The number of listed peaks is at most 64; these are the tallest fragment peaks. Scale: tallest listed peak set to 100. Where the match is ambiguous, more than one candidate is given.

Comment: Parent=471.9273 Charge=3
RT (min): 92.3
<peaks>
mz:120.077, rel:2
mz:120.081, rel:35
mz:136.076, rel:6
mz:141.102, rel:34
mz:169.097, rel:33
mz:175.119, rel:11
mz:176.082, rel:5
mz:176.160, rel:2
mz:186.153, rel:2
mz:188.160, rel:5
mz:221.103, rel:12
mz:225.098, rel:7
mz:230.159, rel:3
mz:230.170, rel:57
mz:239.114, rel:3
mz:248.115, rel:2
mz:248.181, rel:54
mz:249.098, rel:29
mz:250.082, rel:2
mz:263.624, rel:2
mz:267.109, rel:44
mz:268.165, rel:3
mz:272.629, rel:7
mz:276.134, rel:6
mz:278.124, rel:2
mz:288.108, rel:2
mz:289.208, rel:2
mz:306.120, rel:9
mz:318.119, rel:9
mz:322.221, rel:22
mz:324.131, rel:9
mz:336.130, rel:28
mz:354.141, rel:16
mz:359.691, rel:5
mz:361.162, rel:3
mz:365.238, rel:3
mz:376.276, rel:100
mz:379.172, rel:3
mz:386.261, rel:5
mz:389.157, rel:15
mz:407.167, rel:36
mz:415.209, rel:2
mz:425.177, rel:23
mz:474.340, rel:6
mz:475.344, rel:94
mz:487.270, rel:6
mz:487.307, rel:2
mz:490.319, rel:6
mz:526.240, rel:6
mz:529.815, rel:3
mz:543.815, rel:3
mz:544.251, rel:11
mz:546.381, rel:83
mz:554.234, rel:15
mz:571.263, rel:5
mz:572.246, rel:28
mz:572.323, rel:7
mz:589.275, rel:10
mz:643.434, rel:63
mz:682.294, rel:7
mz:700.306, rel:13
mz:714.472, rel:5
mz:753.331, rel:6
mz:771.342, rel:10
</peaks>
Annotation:
ion	m/z
y1+ +K(tmt)	376.276
y2+ +V	475.344
y3+ +A	546.381
y4+ +P	643.434
y4++	322.221
y5+ +A	714.472
b2+ +EH	267.109
b3+ +S	354.141
b4+ +A	425.177
b5+ +F	572.246
b6+ +Q	700.306
b7+ +A	771.342
b2-H2O+	249.098
b3-H2O+	336.130
b4-H2O+	407.167
b5-H2O+	554.234
b6-H2O+	682.294
b7-H2O+	753.331
a2+	239.114
a5+	544.251
int. AP-CO	141.102
int. AP	169.097
int. HS	225.098
int. PAV	268.165
int. FQ	276.134
imm F	120.081
tag ion	230.170
First choice: EHSAFQAPAVK(tmt)
Confidence: 99%
Modified residues: a TMT 6/10/11-plex tag on K11
Molecular formula: C61[13C]4H101N16[15N]O18
Precursor mass error: -1.0 ppm

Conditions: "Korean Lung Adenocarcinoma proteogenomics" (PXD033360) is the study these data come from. The sample under study is from Homo sapiens. The sample: material: lung tissue; clinical group: never-smoker lung adenocarcinoma without EGFR or ALK alteration; extract: tryptic peptides, high-pH reversed-phase fraction, global proteome; fraction: 3. Proteolytic enzyme: trypsin. Which instrument and fragmentation? Q Exactive and HCD.